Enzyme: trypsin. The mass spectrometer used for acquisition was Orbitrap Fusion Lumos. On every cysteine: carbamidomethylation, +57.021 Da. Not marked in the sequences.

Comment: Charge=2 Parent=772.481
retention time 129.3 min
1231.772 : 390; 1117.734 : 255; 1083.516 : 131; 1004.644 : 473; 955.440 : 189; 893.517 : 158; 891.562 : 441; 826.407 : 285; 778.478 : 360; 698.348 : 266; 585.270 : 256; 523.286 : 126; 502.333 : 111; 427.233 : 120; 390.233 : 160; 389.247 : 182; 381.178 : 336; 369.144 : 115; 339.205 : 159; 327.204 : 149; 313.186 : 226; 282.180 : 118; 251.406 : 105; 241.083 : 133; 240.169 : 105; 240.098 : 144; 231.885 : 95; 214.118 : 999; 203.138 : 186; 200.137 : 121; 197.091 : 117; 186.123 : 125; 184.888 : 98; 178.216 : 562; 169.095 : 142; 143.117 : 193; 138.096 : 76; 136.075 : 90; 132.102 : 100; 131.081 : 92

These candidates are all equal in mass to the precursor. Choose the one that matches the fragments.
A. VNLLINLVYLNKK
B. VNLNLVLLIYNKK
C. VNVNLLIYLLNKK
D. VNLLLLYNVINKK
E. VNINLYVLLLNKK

Best fit: C
Matched b and y ions by option: 4 for A, 5 for B, 10 for C, 4 for D and 4 for E.

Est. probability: 99%
What each peak is:
imm(Y) 136.075
a2 186.123
b2-NH3 197.091
b2 214.118
b3 313.186
internal VNL 327.204
y3 389.247
b4 427.233
y4 502.333
b5-NH3 523.286
y6 778.478
y7 891.562
y8 1004.644
y9 1117.734
y10 1231.772